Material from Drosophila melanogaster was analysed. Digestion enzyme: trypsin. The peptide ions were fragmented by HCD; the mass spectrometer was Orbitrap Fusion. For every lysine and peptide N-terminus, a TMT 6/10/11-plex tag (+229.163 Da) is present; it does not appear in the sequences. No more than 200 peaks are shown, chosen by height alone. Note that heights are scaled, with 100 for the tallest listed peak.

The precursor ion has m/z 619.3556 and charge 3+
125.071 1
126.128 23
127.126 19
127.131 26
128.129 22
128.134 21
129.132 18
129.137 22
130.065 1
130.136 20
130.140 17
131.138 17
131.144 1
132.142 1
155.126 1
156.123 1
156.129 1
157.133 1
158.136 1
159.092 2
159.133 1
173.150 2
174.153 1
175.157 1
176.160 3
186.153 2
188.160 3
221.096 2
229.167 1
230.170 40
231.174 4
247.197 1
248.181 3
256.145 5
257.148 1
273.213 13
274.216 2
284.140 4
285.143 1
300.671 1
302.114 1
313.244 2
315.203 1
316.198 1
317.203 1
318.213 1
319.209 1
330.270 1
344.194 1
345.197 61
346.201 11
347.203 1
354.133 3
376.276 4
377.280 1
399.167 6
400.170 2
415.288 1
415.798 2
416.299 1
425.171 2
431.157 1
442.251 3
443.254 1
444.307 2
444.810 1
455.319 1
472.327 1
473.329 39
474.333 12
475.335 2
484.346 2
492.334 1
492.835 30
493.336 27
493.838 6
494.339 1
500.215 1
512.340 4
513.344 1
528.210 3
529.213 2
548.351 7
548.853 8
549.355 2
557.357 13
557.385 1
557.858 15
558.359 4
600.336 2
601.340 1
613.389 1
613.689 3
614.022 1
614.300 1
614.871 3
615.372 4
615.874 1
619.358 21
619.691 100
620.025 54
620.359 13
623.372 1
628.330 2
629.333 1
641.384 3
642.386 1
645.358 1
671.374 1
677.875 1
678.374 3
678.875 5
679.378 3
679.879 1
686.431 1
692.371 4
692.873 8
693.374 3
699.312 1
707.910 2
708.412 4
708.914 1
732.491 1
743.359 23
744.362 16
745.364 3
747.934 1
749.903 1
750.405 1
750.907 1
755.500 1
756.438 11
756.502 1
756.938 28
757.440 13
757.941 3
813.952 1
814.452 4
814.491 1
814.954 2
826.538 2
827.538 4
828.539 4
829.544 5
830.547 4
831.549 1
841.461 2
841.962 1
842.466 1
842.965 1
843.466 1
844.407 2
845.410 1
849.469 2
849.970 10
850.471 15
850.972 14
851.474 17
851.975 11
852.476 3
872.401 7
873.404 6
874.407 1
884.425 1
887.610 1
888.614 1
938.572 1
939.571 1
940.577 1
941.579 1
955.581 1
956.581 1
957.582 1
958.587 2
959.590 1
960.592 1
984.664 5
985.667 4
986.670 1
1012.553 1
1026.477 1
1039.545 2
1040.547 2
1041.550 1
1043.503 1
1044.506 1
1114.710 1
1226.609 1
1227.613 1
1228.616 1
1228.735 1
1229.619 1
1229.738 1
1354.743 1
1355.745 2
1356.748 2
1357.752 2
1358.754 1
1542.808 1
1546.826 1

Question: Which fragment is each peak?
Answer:
mz,ion
126.128,reporter
127.126,reporter
127.131,reporter
128.129,reporter
128.134,reporter
129.132,reporter
129.137,reporter
130.136,reporter
130.140,reporter
131.138,reporter
131.144,reporter
132.142,reporter M+1
159.092,immonium W
230.170,intact tag
231.174,intact tag M+1
256.145,int PW-CO
257.148,int PW-CO M+1
284.140,int PW
285.143,int PW M+1
302.114,int WD
345.197,b1
346.201,b1 M+1
347.203,b1 M+2
376.276,y1
377.280,y1 M+1
399.167,int PWD
400.170,int PWD M+1
415.288,int GK
415.798,y3^2+
416.299,y3^2+ M+1
431.157,int WDE
442.251,b2
443.254,b2 M+1
444.307,y4^2+
444.810,y4^2+ M+1
455.319,y2-H2O
473.329,y2
474.333,y2 M+1
475.335,y2 M+2
492.835,y5^2+
493.336,y5^2+ M+1
493.838,y5^2+ M+2
494.339,y5^2+ M+3
512.340,int PGK
513.344,int PGK M+1
528.210,int PWDE
529.213,int PWDE M+1
548.351,y6-H2O^2+
548.853,y6-H2O^2+ M+1
549.355,y6-H2O^2+ M+2
557.357,y6^2+
557.858,y6^2+ M+1
558.359,y6^2+ M+2
600.336,a3
601.340,a3 M+1
614.871,y7^2+
615.372,y7^2+ M+1
615.874,y7^2+ M+2
619.358,p^3+
628.330,b3
629.333,b3 M+1
641.384,int EPGK
642.386,int EPGK M+1
692.371,b8^2+
707.910,y8^2+
743.359,b4
744.362,b4 M+1
745.364,b4 M+2
756.438,y9^2+
844.407,a5
845.410,a5 M+1
872.401,b5
873.404,b5 M+1
874.407,b5 M+2
887.610,y4
888.614,y4 M+1
984.664,y5
985.667,y5 M+1
986.670,y5 M+2
1026.477,b7
1228.735,y7
1229.738,y7 M+1

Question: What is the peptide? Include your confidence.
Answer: DPWDEPGKPK, probability 99%

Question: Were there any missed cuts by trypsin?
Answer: None.

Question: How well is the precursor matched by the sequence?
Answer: Taking 619.3556 as the calculated m/z, the error equals +0.1 ppm.